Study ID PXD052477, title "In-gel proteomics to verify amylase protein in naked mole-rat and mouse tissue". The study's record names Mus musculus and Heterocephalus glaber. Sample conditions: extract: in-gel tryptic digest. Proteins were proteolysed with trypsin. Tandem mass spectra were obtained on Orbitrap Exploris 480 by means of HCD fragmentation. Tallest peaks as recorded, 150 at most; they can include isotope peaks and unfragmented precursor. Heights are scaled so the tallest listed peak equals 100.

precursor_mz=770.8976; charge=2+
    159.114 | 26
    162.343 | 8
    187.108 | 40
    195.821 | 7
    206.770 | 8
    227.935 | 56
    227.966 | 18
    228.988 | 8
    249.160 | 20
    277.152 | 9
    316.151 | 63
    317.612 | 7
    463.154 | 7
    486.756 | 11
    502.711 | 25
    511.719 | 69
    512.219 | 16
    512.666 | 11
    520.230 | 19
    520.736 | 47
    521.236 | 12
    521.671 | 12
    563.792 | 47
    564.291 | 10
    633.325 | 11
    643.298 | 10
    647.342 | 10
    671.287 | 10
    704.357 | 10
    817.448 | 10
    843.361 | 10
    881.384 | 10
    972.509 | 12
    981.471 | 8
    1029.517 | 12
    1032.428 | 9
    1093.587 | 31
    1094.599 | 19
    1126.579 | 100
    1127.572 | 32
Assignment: SVEVPGPVESGEQVK
Confidence: 99%
Modified residues: none
Elemental formula: C66H109N17O25
Intensity explained: 39%
Bond coverage: 7 of 14
Assignments: 647.342 = y6, 972.509 = y9, 486.756 = y9(2+), 1029.517 = y10, 1126.579 = y11, 563.792 = y11(2+), 187.108 = b2, 316.151 = b3, 981.471 = b10, 159.114 = a2, 564.291 = y11(2+)+i